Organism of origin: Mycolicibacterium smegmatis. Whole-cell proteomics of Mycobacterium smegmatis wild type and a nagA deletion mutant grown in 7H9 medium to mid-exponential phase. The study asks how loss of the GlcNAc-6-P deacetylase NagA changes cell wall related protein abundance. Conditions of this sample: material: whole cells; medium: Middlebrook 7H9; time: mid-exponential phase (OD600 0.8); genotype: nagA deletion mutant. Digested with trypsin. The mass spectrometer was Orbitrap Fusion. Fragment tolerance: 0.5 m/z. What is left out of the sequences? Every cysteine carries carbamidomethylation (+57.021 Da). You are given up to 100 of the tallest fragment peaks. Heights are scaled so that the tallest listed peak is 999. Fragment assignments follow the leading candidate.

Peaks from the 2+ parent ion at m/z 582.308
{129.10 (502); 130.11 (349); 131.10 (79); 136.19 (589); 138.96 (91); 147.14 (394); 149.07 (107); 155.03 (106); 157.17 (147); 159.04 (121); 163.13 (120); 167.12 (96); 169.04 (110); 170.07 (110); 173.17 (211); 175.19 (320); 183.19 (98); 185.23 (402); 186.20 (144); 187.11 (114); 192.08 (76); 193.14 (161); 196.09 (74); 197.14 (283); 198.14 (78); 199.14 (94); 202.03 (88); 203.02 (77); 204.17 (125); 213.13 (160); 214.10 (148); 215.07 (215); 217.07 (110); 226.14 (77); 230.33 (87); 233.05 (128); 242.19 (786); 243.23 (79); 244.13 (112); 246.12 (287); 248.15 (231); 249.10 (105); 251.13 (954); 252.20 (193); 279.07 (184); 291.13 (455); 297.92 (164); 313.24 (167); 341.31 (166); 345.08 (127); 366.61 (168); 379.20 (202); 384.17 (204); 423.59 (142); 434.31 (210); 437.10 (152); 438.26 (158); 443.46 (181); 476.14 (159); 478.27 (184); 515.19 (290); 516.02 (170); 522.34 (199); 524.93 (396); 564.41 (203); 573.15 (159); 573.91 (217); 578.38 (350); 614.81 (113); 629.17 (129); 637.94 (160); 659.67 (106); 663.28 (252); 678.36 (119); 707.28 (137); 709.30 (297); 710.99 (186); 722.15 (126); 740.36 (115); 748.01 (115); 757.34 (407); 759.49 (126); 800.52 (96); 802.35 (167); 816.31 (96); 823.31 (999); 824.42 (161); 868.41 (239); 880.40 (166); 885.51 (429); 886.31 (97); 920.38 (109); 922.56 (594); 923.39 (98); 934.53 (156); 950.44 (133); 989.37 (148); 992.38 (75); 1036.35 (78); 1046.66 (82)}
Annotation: 147.14 is y1+ +K | 204.17 is y2+ +G | 291.13 is y3+ +S | 578.38 is y6+ +SSI | 709.30 is y7+ +M | 823.31 is y8+ +N | 922.56 is y9+ +V | 129.10 is b2+ +GA | 242.19 is b3+ +I | 341.31 is b4+ +V | 438.26 is b5-NH3+ | 313.24 is a4+ | 824.42 is y8+ isotope | 923.39 is y9+ isotope
Possible sequences:
1. GAIVNMSSISGK (confidence 0.99)
Mods: none
Intensity explained: 26%
Backbone bonds with an ion: 8 of 11
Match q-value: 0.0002
Precursor neutral mass: 1162.601 Da